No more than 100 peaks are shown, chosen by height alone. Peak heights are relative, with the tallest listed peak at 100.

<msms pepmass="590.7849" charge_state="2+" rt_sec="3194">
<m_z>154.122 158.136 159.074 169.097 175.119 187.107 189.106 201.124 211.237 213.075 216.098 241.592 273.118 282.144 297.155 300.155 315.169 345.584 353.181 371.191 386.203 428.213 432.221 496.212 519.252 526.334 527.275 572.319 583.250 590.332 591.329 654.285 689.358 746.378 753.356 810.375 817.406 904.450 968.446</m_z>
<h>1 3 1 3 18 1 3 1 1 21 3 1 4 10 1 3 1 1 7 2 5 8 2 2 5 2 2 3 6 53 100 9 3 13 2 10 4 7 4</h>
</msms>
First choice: [+42.0106]-AVSAGVASSSM[+15.9949]R
ID confidence: very strong, 99%
Modifications: acetylation on the N-terminus and oxidation on M11; Formula: C46H81N15O19S; Mass error: -0.1 ppm; Intensity explained: 37%; Cleavages seen: 8 of 11; Protein match: Fructose-1,6-bisphosphatase class II (A0A499Q5H8); Stretches of unproven order: A1-V2, S9-M11
Ions assigned: int. VS-H2O at 169.097, y1 at 175.119, int. VS at 187.107, int. SAG at 216.098, b3-H2O at 282.144, b3 at 300.155, b4-H2O at 353.181, b4 at 371.191, b5 at 428.213, y4-CH4SO at 432.221, y4 at 496.212, y5-CH4SO at 519.252, b6 at 527.275, y5 at 583.250, y6 at 654.285, y7-CH4SO at 689.358, y8-CH4SO at 746.378, y7 at 753.356, y8 at 810.375, y10-CH4SO at 904.450, y10 at 968.446

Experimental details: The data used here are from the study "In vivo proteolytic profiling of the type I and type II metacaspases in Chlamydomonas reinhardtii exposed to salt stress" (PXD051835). Origin (species): Chlamydomonas reinhardtii. Cleaved with trypsin. Instrument | Q Exactive HF.